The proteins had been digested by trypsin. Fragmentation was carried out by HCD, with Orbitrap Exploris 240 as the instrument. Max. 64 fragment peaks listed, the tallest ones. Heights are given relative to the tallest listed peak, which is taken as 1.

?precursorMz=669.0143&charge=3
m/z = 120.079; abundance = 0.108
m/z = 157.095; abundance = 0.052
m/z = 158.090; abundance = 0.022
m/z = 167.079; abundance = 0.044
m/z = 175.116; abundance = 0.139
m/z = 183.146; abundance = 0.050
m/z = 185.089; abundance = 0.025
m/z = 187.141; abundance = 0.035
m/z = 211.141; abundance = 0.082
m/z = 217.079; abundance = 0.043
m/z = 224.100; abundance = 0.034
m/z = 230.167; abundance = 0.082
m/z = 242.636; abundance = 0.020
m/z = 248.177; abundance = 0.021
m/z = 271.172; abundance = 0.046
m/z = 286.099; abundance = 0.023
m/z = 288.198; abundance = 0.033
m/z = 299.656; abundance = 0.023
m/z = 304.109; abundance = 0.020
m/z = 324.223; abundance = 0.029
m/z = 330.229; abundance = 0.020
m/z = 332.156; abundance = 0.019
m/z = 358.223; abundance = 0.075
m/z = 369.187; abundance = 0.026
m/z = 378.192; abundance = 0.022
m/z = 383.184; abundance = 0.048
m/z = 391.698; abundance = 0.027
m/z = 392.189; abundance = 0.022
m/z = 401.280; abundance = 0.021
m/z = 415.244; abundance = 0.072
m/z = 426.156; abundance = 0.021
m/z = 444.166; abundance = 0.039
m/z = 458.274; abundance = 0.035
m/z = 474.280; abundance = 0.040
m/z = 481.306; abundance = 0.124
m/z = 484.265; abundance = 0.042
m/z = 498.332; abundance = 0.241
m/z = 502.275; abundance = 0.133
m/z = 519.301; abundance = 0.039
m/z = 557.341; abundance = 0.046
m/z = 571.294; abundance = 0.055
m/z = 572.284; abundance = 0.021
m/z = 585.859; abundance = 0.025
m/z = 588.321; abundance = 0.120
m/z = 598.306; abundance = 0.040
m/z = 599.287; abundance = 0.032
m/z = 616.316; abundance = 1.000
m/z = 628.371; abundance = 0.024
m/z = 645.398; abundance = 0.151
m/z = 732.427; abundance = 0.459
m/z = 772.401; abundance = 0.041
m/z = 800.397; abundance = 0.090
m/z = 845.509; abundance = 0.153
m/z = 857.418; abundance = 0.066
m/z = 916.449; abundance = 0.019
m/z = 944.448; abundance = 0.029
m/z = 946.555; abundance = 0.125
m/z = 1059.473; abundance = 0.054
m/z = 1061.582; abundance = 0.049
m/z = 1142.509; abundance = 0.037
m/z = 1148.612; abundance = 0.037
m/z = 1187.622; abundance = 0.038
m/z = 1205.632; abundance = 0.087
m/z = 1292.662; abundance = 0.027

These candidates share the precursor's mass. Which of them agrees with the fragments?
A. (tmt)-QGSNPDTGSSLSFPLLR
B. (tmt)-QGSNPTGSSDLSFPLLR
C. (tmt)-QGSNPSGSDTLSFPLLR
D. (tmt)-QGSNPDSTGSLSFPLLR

Candidate C: (tmt)-QGSNPSGSDTLSFPLLR. Matched b and y fragment ions: 12 for A, 12 for B, 20 for C and 12 for D.

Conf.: near certain
Matched peaks: immonium F (120.079), int PS-CO (157.095), y1-NH3 (158.090), int PS-H2O (167.079), y1 (175.116), int PL-CO (183.146), int PS (185.089), int PL (211.141), int DT (217.079), tag ion (230.167), y2-NH3 (271.172), int SDT-H2O (286.099), y2 (288.198), int SDT (304.109), int PLL (324.223), a1 (330.229), int SFP (332.156), b1 (358.223), y3 (401.280), b2 (415.244), int PSGSD (444.166), a3 (474.280), y4-NH3 (481.306), b3-H2O (484.265), y4 (498.332), b3 (502.275), a4 (588.321), b4-H2O (598.306), b4-NH3 (599.287), b4 (616.316), y5-NH3 (628.371), y5 (645.398), y6 (732.427), a6 (772.401), b6 (800.397), y7 (845.509), b7 (857.418), a8 (916.449), b8 (944.448), y8 (946.555), b9 (1059.473), y9 (1061.582), b10-H2O (1142.509), y10 (1148.612), y11-H2O (1187.622), y11 (1205.632), y12 (1292.662)